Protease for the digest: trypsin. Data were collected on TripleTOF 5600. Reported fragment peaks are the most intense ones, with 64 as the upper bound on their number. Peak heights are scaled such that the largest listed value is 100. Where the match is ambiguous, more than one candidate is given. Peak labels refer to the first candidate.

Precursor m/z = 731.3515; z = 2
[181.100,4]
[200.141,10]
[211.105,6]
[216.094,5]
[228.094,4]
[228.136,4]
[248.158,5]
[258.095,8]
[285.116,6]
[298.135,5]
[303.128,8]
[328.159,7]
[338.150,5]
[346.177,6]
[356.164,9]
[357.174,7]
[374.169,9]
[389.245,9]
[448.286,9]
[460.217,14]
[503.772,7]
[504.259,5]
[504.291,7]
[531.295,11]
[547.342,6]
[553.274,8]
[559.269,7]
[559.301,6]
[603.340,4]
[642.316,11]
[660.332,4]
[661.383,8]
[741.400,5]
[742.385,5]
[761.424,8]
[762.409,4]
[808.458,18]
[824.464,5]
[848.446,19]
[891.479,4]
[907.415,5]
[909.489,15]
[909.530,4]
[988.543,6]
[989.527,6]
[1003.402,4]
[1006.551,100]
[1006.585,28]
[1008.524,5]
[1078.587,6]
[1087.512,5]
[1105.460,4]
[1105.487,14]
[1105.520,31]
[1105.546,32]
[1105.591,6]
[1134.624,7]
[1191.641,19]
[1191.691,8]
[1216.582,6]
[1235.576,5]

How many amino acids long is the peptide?
13 residues.

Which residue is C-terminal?
It is arginine (R).

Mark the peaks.
389.25 [y3+], 603.34 [y5+], 761.42 [y7+], 848.45 [y8+], 1105.52 [y10+], 553.27 [y10++], 228.14 [b2+], 357.17 [b3+], 1087.51 [y10-H2O+], 1216.58 [y11-H2O+], 211.11 [b2-NH3+], 200.14 [a2+]

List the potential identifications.
NLEPC[+57.0215]SSAVDTLR, almost certain

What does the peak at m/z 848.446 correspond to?
At m/z 848.446: y8+, corresponding to the last 8 residues (SSAVDTLR), charge 1+.

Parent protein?
Maestro heat-like repeat-containing protein family member 1 (MROH1, Q8NDA8), residues 1259 to 1271.

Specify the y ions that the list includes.
y3, y5, y7, y8 and y10.

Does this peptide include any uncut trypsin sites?
Missed cleavages: none.